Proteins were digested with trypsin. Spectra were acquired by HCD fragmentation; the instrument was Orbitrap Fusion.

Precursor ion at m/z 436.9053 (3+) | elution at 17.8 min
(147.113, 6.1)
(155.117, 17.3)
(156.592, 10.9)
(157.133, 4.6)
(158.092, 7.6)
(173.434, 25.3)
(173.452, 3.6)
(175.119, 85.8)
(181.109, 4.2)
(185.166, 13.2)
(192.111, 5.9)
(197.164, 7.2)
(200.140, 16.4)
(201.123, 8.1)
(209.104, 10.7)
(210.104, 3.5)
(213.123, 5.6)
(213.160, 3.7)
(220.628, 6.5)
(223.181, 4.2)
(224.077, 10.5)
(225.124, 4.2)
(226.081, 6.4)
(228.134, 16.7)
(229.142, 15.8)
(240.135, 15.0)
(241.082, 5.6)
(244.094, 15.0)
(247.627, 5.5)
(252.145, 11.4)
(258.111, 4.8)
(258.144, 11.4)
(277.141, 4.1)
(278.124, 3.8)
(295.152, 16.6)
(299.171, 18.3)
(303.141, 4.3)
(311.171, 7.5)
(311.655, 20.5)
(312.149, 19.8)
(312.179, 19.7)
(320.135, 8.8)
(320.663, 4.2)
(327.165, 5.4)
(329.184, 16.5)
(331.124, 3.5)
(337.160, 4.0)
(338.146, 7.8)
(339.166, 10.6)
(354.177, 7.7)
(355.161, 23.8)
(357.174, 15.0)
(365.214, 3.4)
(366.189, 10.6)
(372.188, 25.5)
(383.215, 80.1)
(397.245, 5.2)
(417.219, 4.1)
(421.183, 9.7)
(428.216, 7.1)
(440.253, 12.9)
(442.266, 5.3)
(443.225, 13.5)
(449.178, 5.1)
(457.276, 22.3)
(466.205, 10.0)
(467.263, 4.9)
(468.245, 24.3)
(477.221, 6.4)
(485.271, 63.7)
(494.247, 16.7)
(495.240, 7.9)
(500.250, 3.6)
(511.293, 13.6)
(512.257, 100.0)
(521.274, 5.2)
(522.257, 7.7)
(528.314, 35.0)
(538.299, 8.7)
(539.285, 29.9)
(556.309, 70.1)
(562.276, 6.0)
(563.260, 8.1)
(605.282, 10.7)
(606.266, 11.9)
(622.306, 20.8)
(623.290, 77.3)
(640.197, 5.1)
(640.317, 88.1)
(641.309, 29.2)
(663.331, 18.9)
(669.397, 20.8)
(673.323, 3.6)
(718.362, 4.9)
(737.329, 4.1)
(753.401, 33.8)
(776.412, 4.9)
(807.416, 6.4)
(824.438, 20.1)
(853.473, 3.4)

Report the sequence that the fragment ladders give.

The 3+ precursor ion, m/z 436.9053, has neutral mass 1307.694 Da.

Starting from water plus a proton (19.018), the y series reads from the C-terminus:
y1 175.119: +156.101 = R
y2 312.179: +137.060 = H
y3 383.215: +71.036 = A
y4 512.257: +129.042 = E
y5 640.317: +128.060 = Q
y6 753.401: +113.084 = L/I
y7 824.438: +71.037 = A
The last y ion falls 484.26 short of MH+, which corresponds to an open gap

b ions in order from the N-terminus, measured from a proton (1.007):
b2 258.144: +257.137 = perhaps E + K, or R + T (order unknown)
b3 372.188: +114.044 = N
b4 485.271: +113.083 = L/I
b5 556.309: +71.038 = A
b6 669.397: +113.088 = L/I

Result: [gap 257.137]NLALQEAHR, incomplete where a mass is shown. L = Leu or Ile.

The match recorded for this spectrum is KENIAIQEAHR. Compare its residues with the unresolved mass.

257.137 Da is KE, whose residues add up to 257.138.
Whole peptide: calculated 1307.695 Da, measured 1307.694.

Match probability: 99%
Assigned peaks: [(512.257, "y_4"), (640.317, "y_5"), (175.119, "y_1"), (383.215, "y_3"), (623.290, "y_5-NH3"), (556.309, "b_5"), (485.271, "b_4"), (528.314, "a_5"), (753.401, "y_6"), (539.285, "b_5-NH3"), (372.188, "b_3"), (468.245, "b_4-NH3"), (355.161, "b_3-NH3"), (457.276, "a_4"), (669.397, "b_6"), (622.306, "y_5-H2O"), (311.655, "y_5-H2O 2+"), (824.438, "y_7"), (312.149, "y_5-NH3 2+"), (312.179, "y_2"), (299.171, "NIA internal"), (494.247, "y_4-H2O"), (228.134, "NI internal"), (295.152, "y_2-NH3"), (200.140, "NI-CO internal"), (240.135, "b_2-H2O"), (357.174, "ENI internal"), (244.094, "EN internal"), (258.144, "b_2"), (156.592, "y_2 2+"), (209.104, "AH internal"), (339.166, "ENI-H2O internal"), (366.189, "y_3-NH3"), (466.205, "QEAH internal"), (320.135, "EAH-H2O internal"), (538.299, "b_5-H2O"), (338.146, "EAH internal"), (354.177, "b_3-H2O"), (158.092, "y_1-NH3"), (428.216, "ENIA internal"), (807.416, "y_7-NH3"), (226.081, "EN-H2O internal"), (192.111, "y_3 2+"), (247.627, "y_4-H2O 2+"), (467.263, "b_4-H2O"), (258.111, "QE internal"), (181.109, "AH-CO internal"), (320.663, "y_5 2+"), (210.104, "AH internal isotope")]